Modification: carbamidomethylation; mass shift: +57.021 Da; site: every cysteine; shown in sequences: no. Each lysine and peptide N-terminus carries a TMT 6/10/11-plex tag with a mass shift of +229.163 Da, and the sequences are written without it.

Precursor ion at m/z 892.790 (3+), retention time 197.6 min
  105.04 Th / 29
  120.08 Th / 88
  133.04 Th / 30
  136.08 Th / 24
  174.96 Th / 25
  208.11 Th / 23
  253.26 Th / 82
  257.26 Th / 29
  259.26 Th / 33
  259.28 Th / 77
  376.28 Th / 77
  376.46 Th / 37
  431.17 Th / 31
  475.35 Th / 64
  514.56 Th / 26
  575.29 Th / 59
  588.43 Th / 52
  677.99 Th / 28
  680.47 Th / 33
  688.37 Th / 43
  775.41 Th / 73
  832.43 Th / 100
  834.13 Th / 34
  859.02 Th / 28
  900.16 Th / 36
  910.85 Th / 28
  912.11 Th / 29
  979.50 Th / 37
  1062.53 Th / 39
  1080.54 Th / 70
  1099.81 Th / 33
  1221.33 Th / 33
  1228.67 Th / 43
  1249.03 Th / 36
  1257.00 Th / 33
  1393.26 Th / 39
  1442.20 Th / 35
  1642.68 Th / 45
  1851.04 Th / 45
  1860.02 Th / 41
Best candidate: ETDLSGFTCELDEYAQLVK
P(correct): 99%
Chemical formula: C112[13C]8H188N24[15N]2O40S
Matched intensity: 43%
Backbone bonds with an ion: 9 of 18
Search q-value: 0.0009
Neutral mass: 2675.348 Da
Peak labels:
  105.04 Th / 29 = ?
  120.08 Th / 88 = imm. F
  133.04 Th / 30 = imm. C(cam)
  136.08 Th / 24 = imm. Y
  174.96 Th / 25 = ?
  208.11 Th / 23 = ?
  253.26 Th / 82 = ?
  257.26 Th / 29 = ?
  259.26 Th / 33 = ?
  259.28 Th / 77 = ?
  376.28 Th / 77 = y1
  376.46 Th / 37 = ?
  431.17 Th / 31 = ?
  475.35 Th / 64 = y2
  514.56 Th / 26 = ?
  575.29 Th / 59 = b3
  588.43 Th / 52 = y3
  677.99 Th / 28 = ?
  680.47 Th / 33 = ?
  688.37 Th / 43 = b4
  775.41 Th / 73 = b5
  832.43 Th / 100 = b6
  834.13 Th / 34 = ?
  859.02 Th / 28 = ?
  900.16 Th / 36 = ?
  910.85 Th / 28 = ?
  912.11 Th / 29 = ?
  979.50 Th / 37 = b7
  1062.53 Th / 39 = b8-H2O
  1080.54 Th / 70 = b8
  1099.81 Th / 33 = ?
  1221.33 Th / 33 = ?
  1228.67 Th / 43 = ?
  1249.03 Th / 36 = ?
  1257.00 Th / 33 = ?
  1393.26 Th / 39 = ?
  1442.20 Th / 35 = ?
  1642.68 Th / 45 = ?
  1851.04 Th / 45 = ?
  1860.02 Th / 41 = ?

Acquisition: organism=Mytilus galloprovincialis. Sample details: run type: fraction series; material: hemocytes; tmt mix: 5 control and 5 Vibrio splendidus infected pools; fraction: high pH fraction 4. Digestion enzyme: trypsin. Mass spectrometer: LTQ Orbitrap Elite.